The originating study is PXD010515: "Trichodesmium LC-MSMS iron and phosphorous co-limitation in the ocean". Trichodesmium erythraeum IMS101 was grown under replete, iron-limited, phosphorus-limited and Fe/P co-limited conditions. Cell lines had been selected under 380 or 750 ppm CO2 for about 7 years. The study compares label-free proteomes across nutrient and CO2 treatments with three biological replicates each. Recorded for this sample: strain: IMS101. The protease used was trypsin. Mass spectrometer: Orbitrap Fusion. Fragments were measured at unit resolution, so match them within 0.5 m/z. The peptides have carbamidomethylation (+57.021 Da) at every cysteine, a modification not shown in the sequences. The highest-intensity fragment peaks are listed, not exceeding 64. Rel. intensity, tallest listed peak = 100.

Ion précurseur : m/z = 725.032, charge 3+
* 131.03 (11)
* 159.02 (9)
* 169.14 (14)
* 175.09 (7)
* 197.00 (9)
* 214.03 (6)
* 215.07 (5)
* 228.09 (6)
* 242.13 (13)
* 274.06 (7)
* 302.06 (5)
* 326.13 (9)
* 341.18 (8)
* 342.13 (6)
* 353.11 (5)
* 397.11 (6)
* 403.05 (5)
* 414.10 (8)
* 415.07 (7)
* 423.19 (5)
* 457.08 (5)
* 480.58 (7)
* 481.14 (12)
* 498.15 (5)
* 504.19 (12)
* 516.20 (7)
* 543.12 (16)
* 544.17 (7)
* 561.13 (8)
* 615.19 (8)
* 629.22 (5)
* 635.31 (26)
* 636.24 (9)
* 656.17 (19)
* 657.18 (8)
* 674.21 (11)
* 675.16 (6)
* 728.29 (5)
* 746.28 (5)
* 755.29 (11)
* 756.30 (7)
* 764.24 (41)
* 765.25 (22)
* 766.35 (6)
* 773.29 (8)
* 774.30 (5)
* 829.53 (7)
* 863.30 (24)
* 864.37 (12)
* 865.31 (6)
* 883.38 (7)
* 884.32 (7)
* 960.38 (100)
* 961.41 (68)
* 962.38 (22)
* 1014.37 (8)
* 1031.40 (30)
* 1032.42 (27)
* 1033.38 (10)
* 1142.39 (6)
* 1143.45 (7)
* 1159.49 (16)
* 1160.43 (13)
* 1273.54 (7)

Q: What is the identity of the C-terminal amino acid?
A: Arginine, R.

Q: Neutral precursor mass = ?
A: The expression (m/z − 1.00728) × 3 evaluates to 2172.074 Da.

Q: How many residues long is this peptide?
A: It has 20 residues.

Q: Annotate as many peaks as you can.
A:
a2: 131.03
b2: 159.02
y1: 175.09
b5-H2O: 414.10
y8++: 481.14
y4: 504.19
y9++: 516.20
b6-H2O: 543.12
b6-H2O isotope: 544.17
b6: 561.13
y5: 635.31
y5 isotope: 636.24
b7-H2O: 656.17
b7-H2O isotope: 657.18
b7: 674.21
b7 isotope: 675.16
y6-H2O: 746.28
b8-H2O: 755.29
y6: 764.24
y6 isotope: 765.25
b8: 773.29
y7: 863.30
y7 isotope: 864.37
b9-H2O: 883.38
b9-NH3: 884.32
y8: 960.38
y8 isotope: 961.41
y9: 1031.40
b11: 1142.39
y10: 1159.49
y10 isotope: 1160.43

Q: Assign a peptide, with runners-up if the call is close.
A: SATGDELVQLQAPVEMSLER - 99%

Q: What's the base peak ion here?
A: m/z 960.38 is assigned as y8, that is, the last 8 residues (PVEMSLER), charge 1+.